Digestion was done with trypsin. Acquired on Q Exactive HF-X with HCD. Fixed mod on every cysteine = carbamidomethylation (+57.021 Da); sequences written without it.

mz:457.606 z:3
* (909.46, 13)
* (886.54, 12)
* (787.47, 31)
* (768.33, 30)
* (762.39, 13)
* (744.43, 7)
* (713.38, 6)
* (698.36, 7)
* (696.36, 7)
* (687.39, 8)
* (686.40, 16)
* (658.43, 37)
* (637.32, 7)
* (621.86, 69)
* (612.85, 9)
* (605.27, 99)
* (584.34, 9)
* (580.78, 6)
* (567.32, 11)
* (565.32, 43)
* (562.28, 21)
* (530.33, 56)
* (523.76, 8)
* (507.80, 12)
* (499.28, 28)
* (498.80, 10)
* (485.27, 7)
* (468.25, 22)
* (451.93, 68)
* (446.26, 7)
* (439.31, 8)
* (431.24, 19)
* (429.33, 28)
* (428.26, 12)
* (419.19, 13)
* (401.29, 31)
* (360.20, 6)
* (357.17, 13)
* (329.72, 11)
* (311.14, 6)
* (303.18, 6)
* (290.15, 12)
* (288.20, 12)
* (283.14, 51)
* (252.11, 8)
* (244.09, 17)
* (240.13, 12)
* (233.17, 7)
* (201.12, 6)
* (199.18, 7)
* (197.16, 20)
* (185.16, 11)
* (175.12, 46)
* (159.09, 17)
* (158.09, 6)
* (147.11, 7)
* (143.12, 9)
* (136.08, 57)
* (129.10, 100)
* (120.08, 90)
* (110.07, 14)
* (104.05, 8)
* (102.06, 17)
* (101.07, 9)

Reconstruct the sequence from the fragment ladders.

With a charge of 3+, the precursor at m/z 457.606 amounts to 1369.796 Da as a neutral molecule.

y series, C-terminal residue first, counted from water plus a proton (19.018):
y1 175.12: +156.10 = R
y2 288.20: +113.08 = L/I
y3 401.29: +113.09 = L/I
y4 530.33: +129.04 = E
y5 658.43: +128.10 = K
y6 787.47: +129.04 = E
y7 886.54: +99.07 = V
From the final y ion to the whole peptide (MH+): 484.26 = an open gap

b series, reading in from the N-terminus, initial value a proton (1.007):
b 485.27: +484.26 = an open gap
b 584.34: +99.07 = V
b 713.38: +129.04 = E

So far the sequence reads [484.26]VEKELLR, with masses in place of the unread parts. I and L are not distinguished.

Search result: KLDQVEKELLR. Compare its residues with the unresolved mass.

484.26: KLDQ, 484.265 by calculation
Peptide mass: 1369.793 Da (calculated).

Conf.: 99%
Fragment matches: y1 = 175.12, y2 = 288.20, y3 = 401.29, y4 = 530.33, y5 = 658.43, y5++ = 329.72, y6 = 787.47, y7 = 886.54, y8++ = 507.80, y9++ = 565.32, y10++ = 621.86, b4 = 485.27, b5 = 584.34, b6 = 713.38, y1-NH3 = 158.09, y8-H2O++ = 498.80, y10-H2O++ = 612.85, b4-NH3 = 468.25, b5-NH3 = 567.32, b6-NH3 = 696.36, precursor-NH3+++ = 451.93, Q immonium = 101.07, E immonium = 102.06
Likely also present: VLNHFSIMQQR (3+), giving y2 = 303.18, y3 = 431.24, y4 = 562.28, b6 = 698.36, y6 = 762.39, y7 = 909.46